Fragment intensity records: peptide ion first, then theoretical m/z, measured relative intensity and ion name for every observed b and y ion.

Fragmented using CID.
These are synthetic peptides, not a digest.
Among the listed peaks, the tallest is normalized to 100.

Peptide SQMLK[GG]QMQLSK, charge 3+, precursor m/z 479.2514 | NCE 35
147.113 [2.0] (y1)
216.098 [27.0] (b2)
234.145 [6.0] (y2)
303.668 [1.0] (y5(2+))
347.229 [19.0] (y3)
351.684 [6.0] (b5(2+))
367.697 [6.0] (y6(2+))
415.713 [6.0] (b6(2+))
460.222 [21.0] (b4)
488.766 [16.0] (y7(2+))
545.263 [22.0] (b8(2+))
601.805 [13.0] (b9(2+))
606.328 [21.0] (y5)
610.828 [100.0] (y9(2+))
645.321 [2.0] (b10(2+))
702.360 [7.0] (b5)
734.387 [13.0] (y6)
830.419 [2.0] (b6)

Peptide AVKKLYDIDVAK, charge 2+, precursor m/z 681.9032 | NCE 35
218.150 [6.0] (y2)
299.208 [5.0] (b3)
317.218 [17.0] (y3)
352.229 [2.0] (b6(2+))
409.742 [3.0] (b7(2+))
412.213 [2.0] (y7(2+))
427.303 [11.0] (b4)
432.245 [9.0] (y4)
523.798 [5.0] (b9(2+))
532.803 [20.0] (y9(2+))
540.387 [23.0] (b5)
545.329 [51.0] (y5)
573.332 [4.0] (b10(2+))
596.850 [100.0] (y10(2+))
608.850 [6.0] (b11(2+))
646.385 [6.0] (y11(2+))
660.356 [22.0] (y6)
703.450 [11.0] (b6)
818.477 [38.0] (b7)
823.420 [73.0] (y7)
931.561 [12.0] (b8)
936.504 [99.0] (y8)
1046.588 [33.0] (b9)
1064.599 [77.0] (y9)
1145.656 [17.0] (b10)
1192.694 [8.0] (y10)
1216.694 [16.0] (b11)

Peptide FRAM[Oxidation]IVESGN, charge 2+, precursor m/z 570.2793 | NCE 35
190.082 [7.0] (y2)
277.114 [26.0] (y3)
304.177 [5.0] (b2)
367.705 [3.0] (b6(2+))
375.214 [1.0] (b3)
406.157 [31.0] (y4)
432.226 [4.0] (b7(2+))
475.742 [13.0] (b8(2+))
496.745 [1.0] (y9(2+))
504.253 [15.0] (b9(2+))
505.225 [29.0] (y5)
522.249 [16.0] (b4)
618.309 [9.0] (y6)
635.333 [35.0] (b5)
734.402 [100.0] (b6)
765.345 [2.0] (y7)
836.382 [8.0] (y8)
863.444 [77.0] (b7)
950.476 [30.0] (b8)
1007.498 [40.0] (b9)

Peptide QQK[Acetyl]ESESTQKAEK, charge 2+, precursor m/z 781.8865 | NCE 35
257.124 [26.0] (b2)
427.230 [5.0] (b3)
475.287 [14.0] (y4)
556.273 [23.0] (b4)
603.346 [11.0] (y5)
653.828 [10.0] (y11(2+))
708.834 [100.0] (b12(2+))
717.857 [11.0] (y12(2+))
791.426 [78.0] (y7)
859.379 [16.0] (b7)
920.468 [16.0] (y8)
1007.500 [91.0] (y9)
1088.485 [7.0] (b9)
1136.543 [50.0] (y10)
1216.580 [8.0] (b10)
1287.618 [14.0] (b11)
1306.649 [76.0] (y11)
1416.660 [13.0] (b12)

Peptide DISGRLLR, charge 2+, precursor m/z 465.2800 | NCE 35
175.119 [7.0] (y1)
229.118 [2.0] (b2)
288.203 [1.0] (y2)
307.708 [1.0] (y5(2+))
351.224 [6.0] (y6(2+))
401.287 [3.0] (y3)
407.767 [100.0] (y7(2+))
529.273 [2.0] (b5)
642.357 [3.0] (b6)
701.442 [2.0] (y6)
755.441 [9.0] (b7)

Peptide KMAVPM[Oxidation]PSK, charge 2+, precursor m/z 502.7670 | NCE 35
147.113 [2.0] (y1)
215.628 [6.0] (b4(2+))
260.143 [6.0] (b2)
331.198 [11.0] (y3)
430.248 [28.0] (b4)
438.720 [3.0] (y8(2+))
527.301 [1.0] (b5)
575.286 [58.0] (y5)
674.354 [18.0] (y6)
745.391 [63.0] (y7)
858.421 [6.0] (b8)
876.432 [100.0] (y8)

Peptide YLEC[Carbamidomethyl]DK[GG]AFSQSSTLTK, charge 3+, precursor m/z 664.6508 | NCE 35
248.160 [4.0] (y2)
277.155 [27.0] (b2)
361.245 [3.0] (y3)
382.711 [4.0] (y7(2+))
406.197 [9.0] (b3)
426.227 [7.0] (y8(2+))
462.292 [9.0] (y4)
497.719 [5.0] (b7(2+))
499.761 [17.0] (y9(2+))
535.280 [7.0] (y10(2+))
549.324 [27.0] (y5)
566.228 [9.0] (b4)
571.253 [18.0] (b8(2+))
614.769 [8.0] (b9(2+))
636.356 [53.0] (y6)
656.349 [28.0] (y11(2+))
678.798 [7.0] (b10(2+))
681.255 [9.0] (b5)
713.862 [13.0] (y12(2+))
722.314 [7.0] (b11(2+))
764.415 [28.0] (y7)
765.830 [14.0] (b12(2+))
793.878 [25.0] (y13(2+))
816.354 [3.0] (b13(2+))
851.447 [60.0] (y8)
858.399 [100.0] (y14(2+))
872.896 [7.0] (b14(2+))
914.941 [20.0] (y15(2+))
923.393 [14.0] (b6)
994.430 [18.0] (b7)
998.515 [20.0] (y9)
1069.552 [6.0] (y10)
1141.498 [10.0] (b8)
1228.530 [2.0] (b9)

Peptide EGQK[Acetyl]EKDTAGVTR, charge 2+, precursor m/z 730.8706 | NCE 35
276.167 [11.0] (y2)
315.130 [3.0] (b3)
375.235 [5.0] (y3)
424.235 [2.0] (y8(2+))
429.204 [1.0] (b7(2+))
432.257 [22.0] (y4)
485.235 [7.0] (b4)
503.294 [17.0] (y5)
543.757 [2.0] (b10(2+))
573.809 [27.0] (y10(2+))
604.341 [100.0] (y6)
614.278 [8.0] (b5)
637.839 [8.0] (y11(2+))
643.815 [3.0] (b12(2+))
666.349 [95.0] (y12(2+))
719.368 [53.0] (y7)
742.373 [2.0] (b6)
847.463 [65.0] (y8)
857.400 [36.0] (b7)
958.448 [8.0] (b8)
976.506 [49.0] (y9)
1029.485 [7.0] (b9)
1086.506 [2.0] (b10)
1146.611 [11.0] (y10)
1185.575 [7.0] (b11)
1286.622 [6.0] (b12)

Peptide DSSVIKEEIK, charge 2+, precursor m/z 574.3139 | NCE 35
203.066 [3.0] (b2)
260.197 [24.0] (y2)
290.098 [5.0] (b3)
380.234 [3.0] (y6(2+))
389.239 [22.0] (y3)
429.768 [12.0] (y7(2+))
473.284 [35.0] (y8(2+))
501.261 [6.0] (b9(2+))
502.251 [13.0] (b5)
516.800 [100.0] (y9(2+))
518.282 [25.0] (y4)
630.346 [3.0] (b6)
646.377 [50.0] (y5)
759.388 [92.0] (b7)
858.529 [16.0] (y7)
888.431 [42.0] (b8)
945.562 [10.0] (y8)
1001.515 [26.0] (b9)